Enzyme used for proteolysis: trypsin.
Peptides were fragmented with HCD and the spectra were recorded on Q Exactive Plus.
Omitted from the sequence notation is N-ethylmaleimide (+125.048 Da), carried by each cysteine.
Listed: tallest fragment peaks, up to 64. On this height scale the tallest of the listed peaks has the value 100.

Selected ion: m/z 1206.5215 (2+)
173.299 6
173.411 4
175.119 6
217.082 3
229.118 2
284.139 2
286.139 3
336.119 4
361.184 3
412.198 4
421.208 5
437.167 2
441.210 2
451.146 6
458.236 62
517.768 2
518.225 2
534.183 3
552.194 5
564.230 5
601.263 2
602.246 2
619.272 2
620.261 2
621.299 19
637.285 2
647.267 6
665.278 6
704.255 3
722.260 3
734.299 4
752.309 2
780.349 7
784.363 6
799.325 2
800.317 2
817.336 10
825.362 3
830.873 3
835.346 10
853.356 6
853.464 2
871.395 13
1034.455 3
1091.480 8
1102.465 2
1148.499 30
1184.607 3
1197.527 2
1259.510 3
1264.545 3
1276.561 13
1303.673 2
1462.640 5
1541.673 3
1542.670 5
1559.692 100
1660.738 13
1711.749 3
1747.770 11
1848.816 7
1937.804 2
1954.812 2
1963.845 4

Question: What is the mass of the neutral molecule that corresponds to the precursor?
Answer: From (m/z − 1.00728) × 2 we get 2411.028 Da.

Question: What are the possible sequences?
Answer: LN(deam)GYDTSTPWQGGYSYYPGER 98%

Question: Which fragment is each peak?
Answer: y1 = 175.119; int(DT) = 217.082; b2 = 229.118; int(PW) = 284.139; b3 = 286.139; int(N(deam)GY) = 336.119; y3 = 361.184; int(PWQ) = 412.198; int(GYDT) = 437.167; y4-NH3 = 441.210; int(N(deam)GYD) = 451.146; y4 = 458.236; b5 = 564.230; y5 = 621.299; a6 = 637.285; b6-H2O = 647.267; b6 = 665.278; b7-H2O = 734.299; b7 = 752.309; y13²⁺ = 780.349; y6 = 784.363; a8 = 825.362; y14²⁺ = 830.873; b8-H2O = 835.346; b8 = 853.356; y7 = 871.395; y8 = 1034.455; y9 = 1091.480; y10 = 1148.499; prec-H2O²⁺ = 1197.527; b11 = 1264.545; y11 = 1276.561; y12 = 1462.640; y13-NH3 = 1542.670; y13 = 1559.692; y14 = 1660.738; y15 = 1747.770; y16 = 1848.816; b17 = 1954.812; y17 = 1963.845

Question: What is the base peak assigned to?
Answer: Peak at m/z 1559.692, assigned y13: the last 13 residues (PWQGGYSYYPGER), charge 1+.